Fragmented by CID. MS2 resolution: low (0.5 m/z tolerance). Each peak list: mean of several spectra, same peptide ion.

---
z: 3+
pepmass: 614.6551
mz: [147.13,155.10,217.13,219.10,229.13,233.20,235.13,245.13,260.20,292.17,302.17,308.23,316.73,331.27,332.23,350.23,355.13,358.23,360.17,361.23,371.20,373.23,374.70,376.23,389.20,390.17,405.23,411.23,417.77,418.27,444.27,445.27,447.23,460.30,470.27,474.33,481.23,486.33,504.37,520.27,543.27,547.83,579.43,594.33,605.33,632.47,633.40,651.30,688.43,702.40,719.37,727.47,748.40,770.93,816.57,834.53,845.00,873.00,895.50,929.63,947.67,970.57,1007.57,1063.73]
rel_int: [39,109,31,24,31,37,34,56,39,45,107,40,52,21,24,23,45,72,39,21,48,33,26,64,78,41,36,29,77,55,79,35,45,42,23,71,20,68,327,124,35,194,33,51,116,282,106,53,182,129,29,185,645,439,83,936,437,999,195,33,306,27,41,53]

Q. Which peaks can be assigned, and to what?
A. 147.13 is y1; 260.20 is y2; 504.37 is y4; 632.47 is y5; 834.53 is y7; 417.77 is y7^2; 947.67 is y8; 474.33 is y8^2; 547.83 is y9^2; 727.47 is y12^2; 770.93 is y13^2; 873.00 is y15^2; 155.10 is b2; 302.17 is b3; 389.20 is b4; 520.27 is b5; 748.40 is b7; 895.50 is b8; 486.33 is y4-18; 816.57 is y7-18; 929.63 is y8-18; 371.20 is b4-18; 605.33 is y10^2 or a6

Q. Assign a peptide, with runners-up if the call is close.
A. PGFSMLDFLSDKPFIK
Match probability: 0.99